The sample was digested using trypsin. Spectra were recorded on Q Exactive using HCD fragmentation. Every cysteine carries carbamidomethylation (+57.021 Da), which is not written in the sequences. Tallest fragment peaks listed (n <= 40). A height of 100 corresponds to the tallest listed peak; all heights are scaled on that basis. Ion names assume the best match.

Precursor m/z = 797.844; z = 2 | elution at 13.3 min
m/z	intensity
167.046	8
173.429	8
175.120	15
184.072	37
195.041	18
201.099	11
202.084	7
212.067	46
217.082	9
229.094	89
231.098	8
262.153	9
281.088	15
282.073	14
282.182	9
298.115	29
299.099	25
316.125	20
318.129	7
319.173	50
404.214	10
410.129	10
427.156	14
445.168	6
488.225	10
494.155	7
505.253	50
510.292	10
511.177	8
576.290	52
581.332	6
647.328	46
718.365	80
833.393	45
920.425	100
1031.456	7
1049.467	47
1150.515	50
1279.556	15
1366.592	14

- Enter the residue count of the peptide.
  The peptide is 15 residues long.

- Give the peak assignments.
  y1 +R at 175.120, y2 +S at 262.153, y3 +G at 319.173, y4 +W at 505.253, y5 +A at 576.290, y6 +A at 647.328, y7 +A at 718.365, y8 +D at 833.393, y9 +S at 920.425, y10 +E at 1049.467, y11 +T at 1150.515, y12 +E at 1279.556, y13 +S at 1366.592, b2 +NN at 229.094, b3 +S at 316.125, b4 +E at 445.168, y4-NH3 at 488.225, y10-H2O at 1031.456, b2-NH3 at 212.067, b3-H2O at 298.115, b3-NH3 at 299.099, b4-H2O at 427.156, a2 at 201.099, int(NS-H2O) at 184.072, int(NS) at 202.084, int(SE) at 217.082, int(ET) at 231.098, int(SET) at 318.129

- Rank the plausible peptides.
  * NNSETESDAAAWGSR: 99%

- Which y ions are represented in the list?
  y1, y2, y3, y4, y5, y6, y7, y8, y9, y10, y11, y12 and y13.

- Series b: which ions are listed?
  b2, b3 and b4.